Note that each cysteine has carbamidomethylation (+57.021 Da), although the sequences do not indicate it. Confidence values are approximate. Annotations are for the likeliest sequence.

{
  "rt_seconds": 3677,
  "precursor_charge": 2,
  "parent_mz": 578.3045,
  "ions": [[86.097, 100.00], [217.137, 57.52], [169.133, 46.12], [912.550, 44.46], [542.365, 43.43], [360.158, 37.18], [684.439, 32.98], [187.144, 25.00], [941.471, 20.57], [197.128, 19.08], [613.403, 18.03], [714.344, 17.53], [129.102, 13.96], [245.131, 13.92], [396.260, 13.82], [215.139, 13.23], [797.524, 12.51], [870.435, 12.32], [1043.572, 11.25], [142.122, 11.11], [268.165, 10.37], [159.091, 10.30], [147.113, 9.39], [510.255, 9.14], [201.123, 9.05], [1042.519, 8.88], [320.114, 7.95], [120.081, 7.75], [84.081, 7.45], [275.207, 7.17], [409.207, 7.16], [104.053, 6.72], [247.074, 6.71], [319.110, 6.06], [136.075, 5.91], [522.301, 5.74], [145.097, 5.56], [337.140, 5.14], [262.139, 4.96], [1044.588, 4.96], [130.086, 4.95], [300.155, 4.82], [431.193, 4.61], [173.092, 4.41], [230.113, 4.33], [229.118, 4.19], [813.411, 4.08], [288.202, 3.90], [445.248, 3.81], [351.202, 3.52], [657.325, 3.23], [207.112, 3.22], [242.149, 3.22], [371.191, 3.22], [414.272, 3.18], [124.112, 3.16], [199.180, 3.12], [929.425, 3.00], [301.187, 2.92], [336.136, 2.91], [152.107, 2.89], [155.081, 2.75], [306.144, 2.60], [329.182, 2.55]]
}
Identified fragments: y1 at 147.11, y2 at 262.14, y3 at 409.21, y4 at 510.26, y5 at 657.33, y6 at 714.34, y7 at 813.41, y8 at 870.44, y9 at 941.47, y10 at 1042.52, b2 at 215.14, y1-H2O at 129.10, y1-NH3 at 130.09, b2-H2O at 197.13, b3-H2O at 268.17, a2 at 187.14, int(TAG) at 230.11, int(GFT) at 306.14, int(TAGV) at 329.18, imm K-NH3 at 84.08, imm L/I at 86.10, imm F at 120.08
Putative peptide: ITAGVGFTFDK (firm)
Modifications: none
Elemental formula: C54H82N12O16
Error: -2.4 ppm
Bond coverage: 10 of 10
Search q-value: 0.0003
Neutral mass: 1154.594 Da

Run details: The sample derives from Segatella baroniae B14. Recorded for this sample: strain: B14; material: cells; medium: M2-B. Digested with trypsin. Fragmentation: HCD; instrument: Q Exactive HF.